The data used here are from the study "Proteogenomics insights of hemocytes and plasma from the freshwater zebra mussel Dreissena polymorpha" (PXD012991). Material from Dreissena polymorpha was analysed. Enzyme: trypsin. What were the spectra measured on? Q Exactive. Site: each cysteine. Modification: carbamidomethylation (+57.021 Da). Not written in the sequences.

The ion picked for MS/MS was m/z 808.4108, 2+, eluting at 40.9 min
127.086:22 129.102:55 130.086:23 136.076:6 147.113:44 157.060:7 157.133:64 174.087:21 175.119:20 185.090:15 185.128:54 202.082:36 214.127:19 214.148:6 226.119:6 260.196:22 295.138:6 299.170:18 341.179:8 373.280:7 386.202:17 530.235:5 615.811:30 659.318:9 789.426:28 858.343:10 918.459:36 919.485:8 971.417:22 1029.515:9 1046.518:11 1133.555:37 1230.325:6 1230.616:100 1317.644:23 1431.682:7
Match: ALNSPSQECQQIIK
Confidence: 99%
Modified residues: only the fixed ones | Chemical formula: C67H114N20O24S | Precursor mass error: +2.2 ppm | Explained intensity: 82% | Cleavages seen: 10 of 13 | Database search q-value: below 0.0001 | Protein match: AP-2 complex subunit alpha (DPMN_008037, A0A9D4MXL7) | Residues: 870-883 | Taxon: Dreissena polymorpha | Neutral mass: 1614.807 Da | Stretches of unproven order: A1-L2, C9-Q11
Matched peaks:
  129.102 y1-H2O
  130.086 y1-NH3
  147.113 y1
  157.133 a2
  174.087 internal-NS-CO
  185.090 internal-SP
  185.128 b2
  202.082 internal-NS
  260.196 y2
  299.170 b3
  373.280 y3
  386.202 b4
  530.235 internal-CQQI
  615.811 y10++
  659.318 y11++
  789.426 y6
  918.459 y7
  1029.515 y8-NH3
  1046.518 y8
  1133.555 y9
  1230.616 y10
  1317.644 y11
  1431.682 y12